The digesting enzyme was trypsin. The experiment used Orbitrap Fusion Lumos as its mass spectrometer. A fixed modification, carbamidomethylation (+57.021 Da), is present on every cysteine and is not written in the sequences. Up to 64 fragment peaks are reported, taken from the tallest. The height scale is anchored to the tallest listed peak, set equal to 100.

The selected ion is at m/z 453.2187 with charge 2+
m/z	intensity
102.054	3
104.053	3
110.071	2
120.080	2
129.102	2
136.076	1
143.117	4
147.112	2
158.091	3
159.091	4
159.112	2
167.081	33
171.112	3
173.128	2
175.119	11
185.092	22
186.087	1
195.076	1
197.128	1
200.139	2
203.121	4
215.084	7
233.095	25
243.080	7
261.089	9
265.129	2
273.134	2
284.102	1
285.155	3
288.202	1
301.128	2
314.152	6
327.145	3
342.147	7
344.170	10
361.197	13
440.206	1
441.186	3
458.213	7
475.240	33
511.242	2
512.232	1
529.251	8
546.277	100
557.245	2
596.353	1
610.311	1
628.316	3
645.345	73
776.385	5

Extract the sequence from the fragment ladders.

Precursor at m/z 453.2187 and 2+, hence neutral mass 904.423 Da.

The y ladder begins at 19.018 (water plus a proton) and is read from the C-terminus:
y1 175.119: +156.101 = R
y2 361.197: +186.078 = W
y3 475.240: +114.043 = N
y4 546.277: +71.037 = A
y5 645.345: +99.068 = V
y6 776.385: +131.040 = M
MH+ - last y ion: 129.05 = E

It matches EMVANWR, which is 904.423 Da by calculation.

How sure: 0.99
Labelled peaks: 102.05 -> a1+; 104.05 -> Imm-M; 143.12 -> internal VA-CO; 158.09 -> y1-NH3+; 159.09 -> Imm-W; 171.11 -> internal VA; 175.12 -> y1+; 186.09 -> internal AN; 233.10 -> a2+; 243.08 -> b2-H2O+; 261.09 -> b2+; 265.13 -> y4-NH3++; 273.13 -> internal NW-CO; 285.16 -> internal VAN; 301.13 -> internal NW; 342.15 -> b3-H2O+; 344.17 -> y2-NH3+; 361.20 -> y2+; 458.21 -> y3-NH3+; 475.24 -> y3+; 529.25 -> y4-NH3+; 546.28 -> y4+; 628.32 -> y5-NH3+; 645.35 -> y5+; 776.39 -> y6+